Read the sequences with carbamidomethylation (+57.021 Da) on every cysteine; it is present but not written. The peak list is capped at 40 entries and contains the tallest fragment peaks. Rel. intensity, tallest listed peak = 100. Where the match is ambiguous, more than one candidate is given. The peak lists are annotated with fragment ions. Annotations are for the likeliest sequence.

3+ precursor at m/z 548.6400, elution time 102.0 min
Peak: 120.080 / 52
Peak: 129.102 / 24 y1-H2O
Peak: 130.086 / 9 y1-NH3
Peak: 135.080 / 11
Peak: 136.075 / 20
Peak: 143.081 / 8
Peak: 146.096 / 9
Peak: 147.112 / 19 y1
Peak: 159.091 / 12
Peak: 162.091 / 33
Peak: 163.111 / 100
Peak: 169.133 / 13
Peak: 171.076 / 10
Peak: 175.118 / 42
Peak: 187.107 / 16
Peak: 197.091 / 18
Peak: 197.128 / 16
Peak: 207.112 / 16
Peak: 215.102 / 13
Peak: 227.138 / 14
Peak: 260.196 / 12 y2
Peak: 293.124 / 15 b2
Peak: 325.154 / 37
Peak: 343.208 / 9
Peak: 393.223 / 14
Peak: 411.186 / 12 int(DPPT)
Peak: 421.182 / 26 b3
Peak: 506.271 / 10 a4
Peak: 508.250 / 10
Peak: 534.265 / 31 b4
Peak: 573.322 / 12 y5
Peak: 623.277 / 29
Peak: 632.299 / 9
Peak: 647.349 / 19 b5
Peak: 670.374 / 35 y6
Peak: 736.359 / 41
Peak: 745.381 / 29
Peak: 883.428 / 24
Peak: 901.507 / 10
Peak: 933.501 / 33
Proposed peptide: (+26.02)-HEQILVLDPPTDLK
Reliability: 0.85
Alternatives: another sequence or form (confidence 0.15)
Mass error: +3.1 ppm | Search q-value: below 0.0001 | Measured neutral mass: 1642.898 Da

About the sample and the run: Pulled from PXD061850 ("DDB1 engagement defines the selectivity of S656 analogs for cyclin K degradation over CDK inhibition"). Sample organism: Homo sapiens. Conditions of this sample: strain: OCI-AML5; material: cells. The protease used was trypsin. Note that the data were acquired on Q Exactive HF with HCD fragmentation.